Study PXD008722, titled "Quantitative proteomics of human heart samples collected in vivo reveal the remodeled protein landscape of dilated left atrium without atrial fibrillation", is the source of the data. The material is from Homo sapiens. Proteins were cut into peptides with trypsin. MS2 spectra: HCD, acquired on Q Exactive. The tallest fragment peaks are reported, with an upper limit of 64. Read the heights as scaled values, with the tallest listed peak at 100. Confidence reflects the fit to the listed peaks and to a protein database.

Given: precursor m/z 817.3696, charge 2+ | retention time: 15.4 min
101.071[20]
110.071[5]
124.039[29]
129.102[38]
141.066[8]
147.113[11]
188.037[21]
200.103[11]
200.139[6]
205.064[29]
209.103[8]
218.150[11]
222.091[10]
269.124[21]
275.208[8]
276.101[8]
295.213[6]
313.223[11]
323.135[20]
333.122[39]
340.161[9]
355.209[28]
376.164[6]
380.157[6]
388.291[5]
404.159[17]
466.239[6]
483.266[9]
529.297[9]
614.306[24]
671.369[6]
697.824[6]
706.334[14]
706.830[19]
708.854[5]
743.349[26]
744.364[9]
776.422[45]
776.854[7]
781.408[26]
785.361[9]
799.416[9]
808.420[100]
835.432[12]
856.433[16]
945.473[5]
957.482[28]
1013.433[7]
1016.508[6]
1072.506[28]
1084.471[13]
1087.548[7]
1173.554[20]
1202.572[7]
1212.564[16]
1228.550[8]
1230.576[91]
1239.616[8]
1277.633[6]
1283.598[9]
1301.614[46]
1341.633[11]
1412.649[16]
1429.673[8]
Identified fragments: imm(Q) (101.07) | imm(H) (110.07) | y1-H2O+ (129.10) | b2-CH4SO+ (141.07) | y1+ (147.11) | internal QA (200.10) | y2-H2O+ (200.14) | b2+ (205.06) | internal HA (209.10) | y2+ (218.15) | b3-CH4SO+ (269.12) | internal M(ox)Q (276.10) | b3+ (333.12) | b4-CH4SO+ (340.16) | y3+ (355.21) | a4+ (376.16) | b4+ (404.16) | y4-NH3+ (466.24) | y4+ (483.27) | y5+ (614.31) | y13-H2O++ (706.33) | y13-NH3++ (706.83) | y6+ (743.35) | y7+ (856.43) | y8+ (957.48) | y9+ (1072.51) | y10+ (1173.55) | y11-H2O+ (1212.56) | y11+ (1230.58) | y12-H2O+ (1283.60) | y12+ (1301.61) | y13-NH3+ (1412.65) | y13+ (1429.67)
Potential peptides:
1. GM(ox)QAGTDTLEMQHAK	99%
Mods: oxidation on M2
Precursor error: +0.6 ppm
Share of listed intensity explained: 60%
Bond coverage: 13 of 14
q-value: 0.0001
Protein: Nebulette (NEBL, O76041)
Position in protein: 461-475